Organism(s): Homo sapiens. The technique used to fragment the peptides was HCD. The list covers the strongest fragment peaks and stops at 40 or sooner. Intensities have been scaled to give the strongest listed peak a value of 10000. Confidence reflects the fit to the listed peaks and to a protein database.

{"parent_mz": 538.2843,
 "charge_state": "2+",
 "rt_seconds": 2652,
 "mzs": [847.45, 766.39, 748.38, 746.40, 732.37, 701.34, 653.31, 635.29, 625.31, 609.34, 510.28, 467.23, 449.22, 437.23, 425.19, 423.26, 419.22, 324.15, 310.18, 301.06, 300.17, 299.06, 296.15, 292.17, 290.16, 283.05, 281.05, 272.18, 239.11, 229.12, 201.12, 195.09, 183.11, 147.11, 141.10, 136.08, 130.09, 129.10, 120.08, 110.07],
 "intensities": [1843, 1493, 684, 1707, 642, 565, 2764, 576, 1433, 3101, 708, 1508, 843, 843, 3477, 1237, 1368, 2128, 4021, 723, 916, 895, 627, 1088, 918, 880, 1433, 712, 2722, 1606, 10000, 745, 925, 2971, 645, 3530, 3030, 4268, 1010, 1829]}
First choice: DLTHWIYK, confident, 99%
Error: +3.9 ppm
Intensity explained: 84%
Cleavages seen: 6 of 7
Protein's organism: Homo sapiens
Observed mass: 1074.554 Da
Annotation:
147.11,y1
310.18,y2
423.26,y3
609.34,y4
746.40,y5
847.45,y6
229.12,b2
467.23,b4
653.31,b5
766.39,b6
129.10,y1-H2O
130.09,y1-NH3
292.17,y2-H2O
449.22,b4-H2O
635.29,b5-H2O
748.38,b6-H2O
201.12,a2
625.31,a5
239.11,internal TH
272.18,internal WI-CO
296.15,internal HW-CO
300.17,internal WI
324.15,internal HW
425.19,internal THW
437.23,internal HWI
110.07,immonium H
136.08,immonium Y